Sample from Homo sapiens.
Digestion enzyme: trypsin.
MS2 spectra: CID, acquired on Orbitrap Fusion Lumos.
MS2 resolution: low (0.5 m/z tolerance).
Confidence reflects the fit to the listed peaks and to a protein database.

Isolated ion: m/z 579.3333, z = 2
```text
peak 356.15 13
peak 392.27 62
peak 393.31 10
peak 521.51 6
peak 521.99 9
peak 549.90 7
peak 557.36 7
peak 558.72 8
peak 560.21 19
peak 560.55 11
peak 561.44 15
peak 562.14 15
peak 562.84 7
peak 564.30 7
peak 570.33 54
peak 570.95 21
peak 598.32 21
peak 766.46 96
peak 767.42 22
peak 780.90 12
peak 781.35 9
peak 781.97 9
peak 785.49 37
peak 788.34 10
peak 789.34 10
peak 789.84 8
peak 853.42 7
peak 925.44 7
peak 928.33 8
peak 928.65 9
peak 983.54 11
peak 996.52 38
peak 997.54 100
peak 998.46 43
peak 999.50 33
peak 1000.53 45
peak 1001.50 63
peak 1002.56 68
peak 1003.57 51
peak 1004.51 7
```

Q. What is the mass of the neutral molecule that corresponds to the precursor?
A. Mass (neutral) 1156.652 Da, computed as (m/z − 1.00728) × 2.

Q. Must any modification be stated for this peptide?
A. Yes. Mods: a TMTpro tag on the N-terminus.

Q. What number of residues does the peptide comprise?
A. Residue count: 9.

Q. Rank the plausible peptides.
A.
  (+304.21)-SPAPGAPTR (fairly high)

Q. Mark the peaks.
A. 766.46 = y8; 392.27 = b1; 570.33 = p-H2O^2; 785.49 = b6; 598.32 = y6; 560.21 = b3; 356.15 = y3-NH3; 983.54 = b8; 393.31 = b1 M+1

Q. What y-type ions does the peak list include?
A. y6 and y8.